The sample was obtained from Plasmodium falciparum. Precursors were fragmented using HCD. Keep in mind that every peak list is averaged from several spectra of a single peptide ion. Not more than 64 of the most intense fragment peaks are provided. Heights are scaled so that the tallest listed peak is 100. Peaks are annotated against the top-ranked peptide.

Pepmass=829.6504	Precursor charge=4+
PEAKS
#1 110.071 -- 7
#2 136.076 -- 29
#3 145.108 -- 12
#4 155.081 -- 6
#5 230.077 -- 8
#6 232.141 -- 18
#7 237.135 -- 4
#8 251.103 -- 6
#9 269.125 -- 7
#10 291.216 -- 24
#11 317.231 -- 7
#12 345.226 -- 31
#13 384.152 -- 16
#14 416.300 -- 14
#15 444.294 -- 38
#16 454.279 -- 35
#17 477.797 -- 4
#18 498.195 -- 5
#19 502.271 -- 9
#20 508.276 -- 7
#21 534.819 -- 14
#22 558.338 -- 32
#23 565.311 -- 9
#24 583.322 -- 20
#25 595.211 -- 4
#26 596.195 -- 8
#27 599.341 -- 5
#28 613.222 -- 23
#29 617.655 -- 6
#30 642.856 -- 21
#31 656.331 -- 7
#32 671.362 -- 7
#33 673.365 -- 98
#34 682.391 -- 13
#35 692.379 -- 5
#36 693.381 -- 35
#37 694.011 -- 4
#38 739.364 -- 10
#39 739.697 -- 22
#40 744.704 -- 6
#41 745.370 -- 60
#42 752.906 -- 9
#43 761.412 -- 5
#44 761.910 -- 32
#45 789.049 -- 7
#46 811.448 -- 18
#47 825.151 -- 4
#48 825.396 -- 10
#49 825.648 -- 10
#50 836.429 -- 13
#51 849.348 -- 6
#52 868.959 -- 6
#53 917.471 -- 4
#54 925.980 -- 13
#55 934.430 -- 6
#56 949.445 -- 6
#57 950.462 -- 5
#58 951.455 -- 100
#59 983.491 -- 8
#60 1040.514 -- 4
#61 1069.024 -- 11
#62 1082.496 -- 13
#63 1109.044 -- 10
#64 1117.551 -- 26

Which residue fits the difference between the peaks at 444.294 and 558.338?
The gap comes to 114.044. The residue that fits is asparagine (N), residue mass 114.043.

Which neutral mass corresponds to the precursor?
M = (m/z − 1.00728) × 4 = 3314.572 Da.

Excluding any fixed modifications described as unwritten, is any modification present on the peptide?
Yes, it is modified: an iTRAQ 4-plex tag on the N-terminus, an iTRAQ 4-plex tag on K21 and an iTRAQ 4-plex tag on K25.

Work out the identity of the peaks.
- 110.071: imm. H
- 136.076: imm. Y
- 145.108: tag ion
- 155.081: internal PG
- 230.077: internal ND
- 232.141: b1
- 237.135: internal VH
- 269.125: internal PGN
- 291.216: y1
- 317.231: a2
- 345.226: b2
- 384.152: internal PGND
- 416.300: a3
- 444.294: b3
- 454.279: y2
- 477.797: y5(2+)
- 498.195: internal PGNDN
- 508.276: y10(3+)
- 534.819: y6(2+)
- 558.338: b4
- 565.311: y3-H2O
- 583.322: y3
- 599.341: y7(2+)
- 613.222: internal PGNDND
- 617.655: y13(3+)
- 642.856: y8(2+)
- 673.365: b5
- 682.391: y4
- 693.381: y9(2+)
- 694.011: y15(3+)
- 745.370: y17(3+)
- 752.906: y10-H2O(2+)
- 761.910: y10(2+)
- 789.049: y18(3+)
- 811.448: y11(2+)
- 825.151: precursor-H2O(4+)
- 825.396: precursor-NH3(4+)
- 825.648: precursor-NH3(4+) iso1
- 836.429: b6
- 868.959: y12(2+)
- 917.471: y13-NH3(2+)
- 925.980: y13(2+)
- 934.430: b7-NH3
- 951.455: b7
- 983.491: y14(2+)
- 1040.514: y15(2+)
- 1069.024: y16(2+)
- 1082.496: b8
- 1109.044: y17-NH3(2+)
- 1117.551: y17(2+)

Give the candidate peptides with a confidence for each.
(+144.10)-SIVNDYDMPGNDNDVHTSENK(+144.10)VEYK(+144.10), probability 0.99